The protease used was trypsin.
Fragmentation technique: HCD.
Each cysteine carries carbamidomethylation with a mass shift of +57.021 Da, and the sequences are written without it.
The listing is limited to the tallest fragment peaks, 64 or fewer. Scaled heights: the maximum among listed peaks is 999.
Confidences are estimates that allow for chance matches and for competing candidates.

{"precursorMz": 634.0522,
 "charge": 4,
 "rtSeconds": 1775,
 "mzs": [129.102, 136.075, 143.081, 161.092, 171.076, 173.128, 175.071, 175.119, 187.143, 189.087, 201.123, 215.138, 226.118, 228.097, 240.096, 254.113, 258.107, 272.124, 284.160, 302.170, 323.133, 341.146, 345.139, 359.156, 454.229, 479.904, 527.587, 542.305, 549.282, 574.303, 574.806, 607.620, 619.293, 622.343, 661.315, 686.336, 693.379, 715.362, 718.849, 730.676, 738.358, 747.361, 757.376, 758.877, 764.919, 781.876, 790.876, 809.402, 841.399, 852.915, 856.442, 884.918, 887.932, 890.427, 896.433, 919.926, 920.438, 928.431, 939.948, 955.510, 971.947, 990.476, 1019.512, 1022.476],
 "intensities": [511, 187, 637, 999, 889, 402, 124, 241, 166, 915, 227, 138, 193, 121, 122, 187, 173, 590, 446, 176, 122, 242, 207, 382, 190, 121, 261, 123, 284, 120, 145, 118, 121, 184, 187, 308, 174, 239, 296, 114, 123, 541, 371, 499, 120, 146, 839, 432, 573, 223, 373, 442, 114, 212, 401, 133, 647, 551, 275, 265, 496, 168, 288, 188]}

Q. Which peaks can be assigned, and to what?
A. 175.119 = y1 +R | 549.282 = y4 +QM(ox)V | 686.336 = y5 +H | 757.376 = y6 +A | 920.438 = y7 +Y | 1019.512 = y8 +V | 574.303 = y9++ +K | 718.849 = y12++ +SSD | 747.361 = y13++ +G | 790.876 = y14++ +S | 527.587 = y14+++ | 841.399 = y15++ +T | 884.918 = y16++ +S | 928.431 = y17++ +S | 619.293 = y17+++ | 971.947 = y18++ +S | 1022.476 = y19++ +T | 189.087 = b2 +ST | 622.343 = y5-CH4SO | 693.379 = y6-CH4SO | 856.442 = y7-CH4SO | 955.510 = y8-CH4SO | 542.305 = y9-CH4SO++ | 715.362 = y13-CH4SO++ | 738.358 = y13-H2O++ | 758.877 = y14-CH4SO++ | 781.876 = y14-H2O++ | 809.402 = y15-CH4SO++ | 852.915 = y16-CH4SO++ | 896.433 = y17-CH4SO++ | 919.926 = y17-NH3++ | 939.948 = y18-CH4SO++ | 990.476 = y19-CH4SO++ | 171.076 = b2-H2O | 272.124 = b3-H2O | 359.156 = b4-H2O | 161.092 = a2 | 173.128 = int. SL-CO | 175.071 = int. SS | 187.143 = int. LT-CO | 201.123 = int. SL | 215.138 = int. LT | 284.160 = int. TSL-H2O | 302.170 = int. TSL | 136.075 = Y immonium | 574.806 = y9++ isotope

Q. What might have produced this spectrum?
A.
1. STTSLTSSSTSGSSDKVYAHQM(ox)VR: firm

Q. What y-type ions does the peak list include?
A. y1, y4, y5, y6, y7, y8, y9, y12, y13, y14, y15, y16, y17, y18 and y19.

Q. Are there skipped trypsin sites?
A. The chain stayed uncut after K16, which makes 1.

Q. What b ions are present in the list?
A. b2.